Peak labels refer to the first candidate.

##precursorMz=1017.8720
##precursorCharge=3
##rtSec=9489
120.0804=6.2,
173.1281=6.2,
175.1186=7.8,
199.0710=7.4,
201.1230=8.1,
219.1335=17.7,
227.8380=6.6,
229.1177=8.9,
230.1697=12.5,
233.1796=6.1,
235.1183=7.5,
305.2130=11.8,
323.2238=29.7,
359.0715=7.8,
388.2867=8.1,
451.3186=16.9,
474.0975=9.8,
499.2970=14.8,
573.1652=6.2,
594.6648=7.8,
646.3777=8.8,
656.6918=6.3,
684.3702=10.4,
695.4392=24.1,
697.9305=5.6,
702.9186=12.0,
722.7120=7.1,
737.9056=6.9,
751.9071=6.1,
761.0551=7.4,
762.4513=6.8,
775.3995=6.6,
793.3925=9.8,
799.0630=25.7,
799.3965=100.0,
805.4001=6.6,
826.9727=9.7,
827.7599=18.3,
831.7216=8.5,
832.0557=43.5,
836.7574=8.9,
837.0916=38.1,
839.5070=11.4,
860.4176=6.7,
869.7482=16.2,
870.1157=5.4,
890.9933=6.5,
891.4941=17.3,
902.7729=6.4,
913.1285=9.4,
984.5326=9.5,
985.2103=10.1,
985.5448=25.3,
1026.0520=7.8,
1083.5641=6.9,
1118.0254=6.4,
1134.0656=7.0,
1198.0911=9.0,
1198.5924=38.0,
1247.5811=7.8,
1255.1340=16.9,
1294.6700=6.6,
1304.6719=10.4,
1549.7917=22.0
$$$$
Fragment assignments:
mz,ion
175.1186,y1 +R
499.2970,y4 +PVQ
839.5070,y7 +VLQ
1294.6700,y12
1549.7917,y15 +PGT
775.3995,y15++
751.9071,b7++
646.3777,b6-H3PO4++
702.9186,b7-H3PO4++
985.2103,parent-H3PO4+++
305.2130,cleaved tag
985.5448,parent-H3PO4+++ 13C
Rank 1: [TMTpro]-VK[TMTpro]EES[Phospho]QLPGTGGPEDVLQPVQR (confidence 90%)
Chemical formula: C117[13C]14H218N31[15N]4O45P
Monoisotopic mass: 3050.5935 Da
Share of listed intensity explained: 17%
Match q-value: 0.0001
Protein: A-kinase anchor protein 12 (AKAP12, Q02952)
Position in protein: 1050-1071
Taxon: Homo sapiens
Observed mass: 3050.594 Da
Residues whose order the peaks leave open: V1-L7, P8-T10, G11-D15, V16-Q18, P19-Q21

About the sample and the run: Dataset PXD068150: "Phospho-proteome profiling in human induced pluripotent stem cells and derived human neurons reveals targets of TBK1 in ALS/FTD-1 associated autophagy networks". Sample: Homo sapiens. Proteins were cut into peptides with trypsin. Fragmented using HCD.